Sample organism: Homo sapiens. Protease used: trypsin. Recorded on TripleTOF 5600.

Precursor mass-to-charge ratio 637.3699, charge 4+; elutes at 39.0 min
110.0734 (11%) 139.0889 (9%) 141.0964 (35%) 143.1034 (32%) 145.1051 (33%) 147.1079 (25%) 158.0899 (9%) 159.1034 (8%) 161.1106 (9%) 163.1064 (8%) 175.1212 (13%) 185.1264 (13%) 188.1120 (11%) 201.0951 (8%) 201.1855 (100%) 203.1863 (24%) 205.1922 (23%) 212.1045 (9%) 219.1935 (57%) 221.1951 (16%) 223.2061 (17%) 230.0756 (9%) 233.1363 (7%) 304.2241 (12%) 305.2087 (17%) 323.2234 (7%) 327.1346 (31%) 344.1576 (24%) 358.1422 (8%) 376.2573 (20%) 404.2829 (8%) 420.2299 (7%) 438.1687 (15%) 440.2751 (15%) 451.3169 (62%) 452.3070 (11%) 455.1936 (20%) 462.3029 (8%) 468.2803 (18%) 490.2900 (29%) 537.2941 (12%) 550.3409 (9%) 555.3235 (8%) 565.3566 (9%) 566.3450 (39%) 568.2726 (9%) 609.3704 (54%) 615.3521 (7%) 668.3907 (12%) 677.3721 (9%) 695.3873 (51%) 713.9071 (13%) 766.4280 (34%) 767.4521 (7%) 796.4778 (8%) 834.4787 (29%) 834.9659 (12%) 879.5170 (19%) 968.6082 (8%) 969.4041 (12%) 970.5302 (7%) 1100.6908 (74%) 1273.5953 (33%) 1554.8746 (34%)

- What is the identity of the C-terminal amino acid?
  That is lysine (K).

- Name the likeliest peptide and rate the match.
  [+304.2054]-YSLK[+304.2054]PNDQILAEDK[+304.2054]
Confidence: almost certain

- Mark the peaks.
  440.2751 is a1, 451.3169 is y1, 468.2803 is b1, 537.2941 is b2-H2O, 566.3450 is y2, 568.2726 is int(PNDQI), 668.3907 is b3, 677.3721 is y3-H2O, 695.3873 is y3, 713.9071 is b7++, 766.4280 is y4, 834.4787 is b9++, 879.5170 is y5, 1100.6908 is b4, 1554.8746 is b8

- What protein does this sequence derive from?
  Adenosine kinase (ADK, P55263), residues 48 to 61.